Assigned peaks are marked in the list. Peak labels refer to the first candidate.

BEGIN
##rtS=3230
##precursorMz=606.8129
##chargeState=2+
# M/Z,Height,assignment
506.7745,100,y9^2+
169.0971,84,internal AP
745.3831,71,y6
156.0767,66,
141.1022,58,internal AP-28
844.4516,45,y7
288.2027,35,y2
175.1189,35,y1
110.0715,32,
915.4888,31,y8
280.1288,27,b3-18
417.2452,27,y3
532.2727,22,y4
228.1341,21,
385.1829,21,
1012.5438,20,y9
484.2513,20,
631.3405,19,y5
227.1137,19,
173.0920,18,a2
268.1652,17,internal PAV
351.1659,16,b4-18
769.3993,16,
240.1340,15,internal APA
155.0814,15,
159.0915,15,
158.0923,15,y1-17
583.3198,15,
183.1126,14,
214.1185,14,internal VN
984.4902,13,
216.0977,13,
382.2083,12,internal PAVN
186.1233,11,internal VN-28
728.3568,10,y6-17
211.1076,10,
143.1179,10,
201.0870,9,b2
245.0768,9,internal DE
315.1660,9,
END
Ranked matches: {"EAPAVNVDELR": 0.99}
PTMs: none
Mass error: -2.8 ppm
Taxon: Brugia malayi
Stretches of unproven order: E1-A2

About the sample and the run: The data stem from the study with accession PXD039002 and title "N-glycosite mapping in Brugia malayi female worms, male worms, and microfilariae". Taxon: Brugia malayi. Sample conditions: material: microfilariae; time: microfilariae; treatment: PNGase F deglycosylation in 18O water; extract: total tryptic peptides (no enrichment). Digest: trypsin. Acquisition details: instrument Q Exactive, fragmentation HCD.